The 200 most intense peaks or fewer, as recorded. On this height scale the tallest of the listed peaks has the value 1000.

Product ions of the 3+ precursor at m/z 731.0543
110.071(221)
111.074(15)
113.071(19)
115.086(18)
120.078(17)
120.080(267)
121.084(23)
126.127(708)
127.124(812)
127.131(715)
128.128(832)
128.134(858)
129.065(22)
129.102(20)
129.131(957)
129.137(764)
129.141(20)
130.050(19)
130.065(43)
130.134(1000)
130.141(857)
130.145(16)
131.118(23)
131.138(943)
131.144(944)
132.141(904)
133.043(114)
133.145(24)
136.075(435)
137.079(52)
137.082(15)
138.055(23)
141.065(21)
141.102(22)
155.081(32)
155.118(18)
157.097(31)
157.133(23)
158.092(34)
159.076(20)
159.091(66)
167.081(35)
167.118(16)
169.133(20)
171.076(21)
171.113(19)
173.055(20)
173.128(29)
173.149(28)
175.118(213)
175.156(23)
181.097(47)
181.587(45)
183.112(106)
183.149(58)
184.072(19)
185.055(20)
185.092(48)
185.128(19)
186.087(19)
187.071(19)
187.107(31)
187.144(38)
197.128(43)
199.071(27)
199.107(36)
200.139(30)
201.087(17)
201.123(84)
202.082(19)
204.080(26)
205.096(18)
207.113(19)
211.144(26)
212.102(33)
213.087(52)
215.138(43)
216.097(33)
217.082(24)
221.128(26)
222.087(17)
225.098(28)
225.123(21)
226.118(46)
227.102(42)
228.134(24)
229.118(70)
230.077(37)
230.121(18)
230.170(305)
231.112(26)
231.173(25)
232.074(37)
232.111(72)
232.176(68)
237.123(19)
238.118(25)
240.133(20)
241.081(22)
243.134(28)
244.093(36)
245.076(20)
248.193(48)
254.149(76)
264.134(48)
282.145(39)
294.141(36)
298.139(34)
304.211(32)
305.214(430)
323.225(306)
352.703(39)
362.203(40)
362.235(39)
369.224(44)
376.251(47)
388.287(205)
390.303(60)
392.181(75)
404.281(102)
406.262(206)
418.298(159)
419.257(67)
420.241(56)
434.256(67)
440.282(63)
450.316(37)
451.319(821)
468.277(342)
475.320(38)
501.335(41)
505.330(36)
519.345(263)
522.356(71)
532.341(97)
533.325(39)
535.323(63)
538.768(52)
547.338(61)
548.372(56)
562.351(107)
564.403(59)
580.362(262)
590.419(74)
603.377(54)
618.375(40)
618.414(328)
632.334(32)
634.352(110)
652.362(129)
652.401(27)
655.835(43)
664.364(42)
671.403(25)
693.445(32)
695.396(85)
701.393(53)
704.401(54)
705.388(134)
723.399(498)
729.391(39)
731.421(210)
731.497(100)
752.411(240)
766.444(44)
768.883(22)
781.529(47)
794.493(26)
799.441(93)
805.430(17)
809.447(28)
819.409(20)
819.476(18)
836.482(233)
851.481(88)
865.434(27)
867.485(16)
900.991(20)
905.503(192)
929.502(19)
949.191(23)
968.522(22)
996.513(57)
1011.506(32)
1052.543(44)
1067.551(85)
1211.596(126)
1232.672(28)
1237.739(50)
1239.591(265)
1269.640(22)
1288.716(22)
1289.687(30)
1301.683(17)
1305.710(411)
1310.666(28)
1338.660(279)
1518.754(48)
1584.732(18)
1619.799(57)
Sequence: (+304.21)-YPSALC(+57.02)ALC(+57.02)VGDEK(+304.21) (prob. 99%)
Molecular formula: C83[13C]14H157N19[15N]4O29S2
Calculated mass: 2190.1310 Da
Share of listed intensity explained: 61%
Bond coverage: 11 of 13
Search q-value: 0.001
Source protein: Melanotransferrin (Meltf, Q9R0R1)
Protein positions: 527-540
Neutral mass: 2190.141 Da
Peptide ends: one end was not made by the enzyme
Stretches of unproven order: P2-S3, G11-D12
Marked peaks: 451.319 = y1, 580.362 = y2, 752.411 = y4, 851.481 = y5, 1011.506 = y6, 468.277 = b1, 652.362 = b3, 723.399 = b4, 836.482 = b5, 996.513 = b6, 1067.551 = b7, 562.351 = y2-H2O, 634.352 = b3-H2O, 705.388 = b4-H2O, 440.282 = a1, 968.522 = a6, 133.043 = immonium C(cam), 136.075 = immonium Y, 305.214 = cleaved tag, 126.127 = reporter ion, 127.124 = reporter ion, 127.131 = reporter ion, 128.128 = reporter ion, 128.134 = reporter ion, 129.131 = reporter ion, 129.137 = reporter ion, 129.141 = reporter ion, 130.134 = reporter ion, 130.141 = reporter ion, 130.145 = reporter ion, 131.138 = reporter ion, 131.144 = reporter ion, 132.141 = reporter ion, 133.145 = reporter ion, 137.079 = immonium Y 13C

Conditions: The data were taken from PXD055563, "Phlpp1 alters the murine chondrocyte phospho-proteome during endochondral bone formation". Sample source (organism): Mus musculus. Sample details: material: chondrocytes; extract: total protein (unenriched); fraction: 09. The peptides come from proteins digested with trypsin. Data were collected on Orbitrap Fusion Lumos.